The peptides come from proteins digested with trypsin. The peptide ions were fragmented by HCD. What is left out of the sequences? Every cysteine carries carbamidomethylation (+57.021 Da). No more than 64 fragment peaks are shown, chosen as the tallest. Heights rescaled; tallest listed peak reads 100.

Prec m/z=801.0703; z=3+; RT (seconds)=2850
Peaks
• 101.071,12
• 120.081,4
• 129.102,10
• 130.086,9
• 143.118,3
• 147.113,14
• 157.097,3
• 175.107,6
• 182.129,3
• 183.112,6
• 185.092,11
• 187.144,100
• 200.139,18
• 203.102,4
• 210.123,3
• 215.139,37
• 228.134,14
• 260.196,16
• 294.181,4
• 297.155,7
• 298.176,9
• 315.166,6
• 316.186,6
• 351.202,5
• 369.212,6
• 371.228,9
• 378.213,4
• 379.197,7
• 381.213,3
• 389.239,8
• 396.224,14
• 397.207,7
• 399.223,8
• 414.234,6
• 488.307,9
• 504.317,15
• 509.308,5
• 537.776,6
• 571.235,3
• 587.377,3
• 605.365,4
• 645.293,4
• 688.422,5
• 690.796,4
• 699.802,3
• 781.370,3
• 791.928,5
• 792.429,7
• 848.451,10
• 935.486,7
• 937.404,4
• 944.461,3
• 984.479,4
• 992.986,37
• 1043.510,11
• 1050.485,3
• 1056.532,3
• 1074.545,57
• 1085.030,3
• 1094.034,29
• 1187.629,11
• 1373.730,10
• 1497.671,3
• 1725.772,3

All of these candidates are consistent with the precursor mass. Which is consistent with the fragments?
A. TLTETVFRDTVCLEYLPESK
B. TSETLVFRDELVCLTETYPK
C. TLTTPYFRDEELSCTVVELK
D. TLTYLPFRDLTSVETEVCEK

Answer: C

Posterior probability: 99%
Fragment assignments: 120.081 [imm F], 129.102 [y1-18], 130.086 [y1-17], 147.113 [y1], 175.107 [int(TT-28)], 185.092 [int(TT-18)], 187.144 [a2], 203.102 [int(TT)], 215.139 [b2], 260.196 [y2], 298.176 [b3-18], 316.186 [b3], 371.228 [y3-18], 389.239 [y3], 399.223 [b4-18], 488.307 [y4], 587.377 [y5], 688.422 [y6], 848.451 [y7], 935.486 [y8], 944.461 [y15^2+], 984.479 [y16-17^2+], 992.986 [y16^2+], 1043.510 [y17^2+], 1085.030 [y18-18^2+], 1094.034 [y18^2+]